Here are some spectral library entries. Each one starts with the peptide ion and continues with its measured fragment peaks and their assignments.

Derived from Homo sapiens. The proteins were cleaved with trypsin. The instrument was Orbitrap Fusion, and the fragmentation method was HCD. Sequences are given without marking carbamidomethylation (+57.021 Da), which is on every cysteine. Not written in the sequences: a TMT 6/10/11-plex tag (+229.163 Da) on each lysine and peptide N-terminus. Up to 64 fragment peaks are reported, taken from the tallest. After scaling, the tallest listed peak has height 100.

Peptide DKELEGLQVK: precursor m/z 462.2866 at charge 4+
```
565.825 Th / 100 "b6++"
376.275 Th / 61 "y1"
475.343 Th / 40 "y2"
537.314 Th / 33 "b5++"
416.250 Th / 25 "b3++"
472.793 Th / 21 "b4++"
586.375 Th / 19 "y3-NH3"
230.170 Th / 14 "tag ion"
608.874 Th / 14
608.369 Th / 14
458.794 Th / 13
523.320 Th / 12
622.365 Th / 11 "b7++"
183.112 Th / 10
603.402 Th / 9 "y3"
293.197 Th / 7
402.256 Th / 6
565.327 Th / 6
551.828 Th / 6
543.833 Th / 5
143.118 Th / 5
630.882 Th / 4
226.281 Th / 4
556.819 Th / 4 "b6-H2O++"
415.752 Th / 4
974.512 Th / 4
1130.631 Th / 3 "b6"
351.731 Th / 3 "b2++"
686.399 Th / 3 "b8++"
248.180 Th / 3
973.516 Th / 3
536.814 Th / 3
345.194 Th / 3 "b1"
542.825 Th / 3
831.498 Th / 2 "b3"
621.869 Th / 2
472.289 Th / 2
211.144 Th / 2
337.733 Th / 2
524.313 Th / 2
972.495 Th / 2
585.385 Th / 2
120.082 Th / 2
672.896 Th / 2
1868.302 Th / 2
687.392 Th / 2
375.270 Th / 2
599.867 Th / 2
182.129 Th / 2
787.458 Th / 2
200.137 Th / 2
185.821 Th / 2
377.169 Th / 1
273.213 Th / 1
165.620 Th / 1
359.252 Th / 1 "y1-NH3"
331.252 Th / 1
1815.851 Th / 1
249.950 Th / 1
302.207 Th / 1 "y3++"
174.338 Th / 1
```
Conf.: 0.99

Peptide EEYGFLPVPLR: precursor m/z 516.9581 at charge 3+
```
159.091 Th / 100
175.118 Th / 67 "y1"
489.255 Th / 55
675.333 Th / 50
581.375 Th / 45 "y5"
708.339 Th / 44 "b4"
120.080 Th / 43 "Imm-F"
226.081 Th / 39
361.198 Th / 38
788.419 Th / 30
198.087 Th / 27
850.378 Th / 27
786.382 Th / 27
593.280 Th / 24
721.337 Th / 24
385.254 Th / 22 "y3"
244.092 Th / 20
472.229 Th / 19
796.475 Th / 18
855.407 Th / 17 "b5"
158.092 Th / 17 "y1-NH3"
827.409 Th / 16 "a5"
181.060 Th / 16
226.271 Th / 15
529.282 Th / 15
857.413 Th / 15
230.169 Th / 14 "tag ion"
344.171 Th / 14
903.441 Th / 14
169.133 Th / 14
368.227 Th / 13 "y3-NH3"
507.249 Th / 13
488.251 Th / 12 "b2"
343.255 Th / 11
227.063 Th / 11
454.221 Th / 11
568.367 Th / 10
241.080 Th / 10
339.166 Th / 10
187.086 Th / 9
298.115 Th / 9
136.075 Th / 9 "Imm-Y"
170.060 Th / 9
315.143 Th / 9
921.413 Th / 8
132.080 Th / 8
657.334 Th / 8
199.070 Th / 8
216.097 Th / 8
651.314 Th / 8 "b3"
154.097 Th / 8
829.422 Th / 8
141.102 Th / 7
471.243 Th / 7
297.143 Th / 7
667.435 Th / 7
526.231 Th / 7
197.128 Th / 7
377.204 Th / 6
658.309 Th / 6
183.149 Th / 6
758.383 Th / 6
357.176 Th / 6
211.143 Th / 6
```
Conf.: 0.99

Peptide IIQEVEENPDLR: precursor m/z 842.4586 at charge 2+
```
288.202 Th / 100 "y2"
230.169 Th / 66 "tag ion"
343.253 Th / 37 "b1"
315.258 Th / 29 "a1"
175.118 Th / 27 "y1"
713.438 Th / 24 "b4"
1341.655 Th / 22 "y11"
1526.763 Th / 19
456.336 Th / 18 "b2"
226.271 Th / 18
1529.786 Th / 13
1070.589 Th / 13 "b7"
812.502 Th / 12 "b5"
584.397 Th / 12 "b3"
1228.593 Th / 9
483.256 Th / 9 "y4-NH3"
500.280 Th / 9 "y4"
1396.705 Th / 9 "b10"
614.323 Th / 9 "y5"
941.545 Th / 9 "b6"
1184.618 Th / 9 "b8"
1525.751 Th / 8
271.176 Th / 7 "y2-NH3"
158.092 Th / 7 "y1-NH3"
971.474 Th / 7 "y8"
213.087 Th / 7 "internal-PD"
1100.513 Th / 7 "y9"
1454.748 Th / 6
743.367 Th / 6 "y6"
685.441 Th / 5 "a4"
597.295 Th / 5 "y5-NH3"
872.409 Th / 5 "y7"
188.159 Th / 4
428.343 Th / 4 "a2"
1211.544 Th / 4 "y10-NH3"
833.947 Th / 4 "parent-NH3++"
1229.579 Th / 4
1510.725 Th / 4
1509.731 Th / 4
326.169 Th / 3 "internal-PDL"
230.140 Th / 3
156.113 Th / 3
173.148 Th / 3
1042.581 Th / 3
784.514 Th / 3 "a5"
176.159 Th / 3
371.193 Th / 3 "internal-IQE"
1156.646 Th / 2
355.125 Th / 2
813.495 Th / 2
585.392 Th / 2
1512.780 Th / 2
358.225 Th / 2
229.119 Th / 2 "internal-EV"
1239.553 Th / 2
338.920 Th / 2
242.148 Th / 2 "internal-IQ"
833.446 Th / 2 "parent-H2O++"
373.138 Th / 2
386.204 Th / 2 "y3-NH3"
1082.476 Th / 2
720.368 Th / 2
1529.233 Th / 2
1529.310 Th / 2
```
Conf.: 0.99